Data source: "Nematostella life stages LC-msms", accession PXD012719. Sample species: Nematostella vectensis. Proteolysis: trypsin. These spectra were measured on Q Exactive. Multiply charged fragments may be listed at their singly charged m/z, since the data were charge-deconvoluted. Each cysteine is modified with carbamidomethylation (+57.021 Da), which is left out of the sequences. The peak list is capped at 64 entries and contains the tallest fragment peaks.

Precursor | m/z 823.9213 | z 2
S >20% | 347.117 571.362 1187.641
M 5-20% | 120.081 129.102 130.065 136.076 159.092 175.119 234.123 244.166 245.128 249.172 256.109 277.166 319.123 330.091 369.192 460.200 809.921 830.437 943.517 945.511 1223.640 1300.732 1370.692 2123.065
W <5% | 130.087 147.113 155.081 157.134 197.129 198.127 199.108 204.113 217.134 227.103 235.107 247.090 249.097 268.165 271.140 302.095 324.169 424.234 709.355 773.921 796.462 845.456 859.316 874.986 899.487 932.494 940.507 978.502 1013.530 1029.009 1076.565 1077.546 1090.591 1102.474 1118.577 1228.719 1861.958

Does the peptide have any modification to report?
No, none.

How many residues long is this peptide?
Residues: 14.

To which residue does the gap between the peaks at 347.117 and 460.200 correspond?
Peak-to-peak difference 113.083; matches leucine or isoleucine (L/I), residue mass 113.084.

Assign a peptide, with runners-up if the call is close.
WCIPFLGSDPSIVR
Conf.: near certain

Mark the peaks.
ion	m/z
imm F	120.081
imm W	159.092
y1	175.119
internal-PF-CO	217.134
internal-PF	245.128
a2	319.123
b2	347.117
b3	460.200
y5	571.362
y8	830.437
y9	943.517
y10	1090.591
y11	1187.641
y12	1300.732

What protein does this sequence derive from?
Saccharopine dehydrogenase NADP binding domain-containing protein (NEMVEDRAFT_v1g179729, A7RMC7), residues 239 to 252.

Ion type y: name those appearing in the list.
y1, y5, y8, y9, y10, y11 and y12.

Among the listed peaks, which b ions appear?
b2 and b3.

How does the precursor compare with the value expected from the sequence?
That is an error of -0.4 ppm, since the calculated m/z is 823.9216.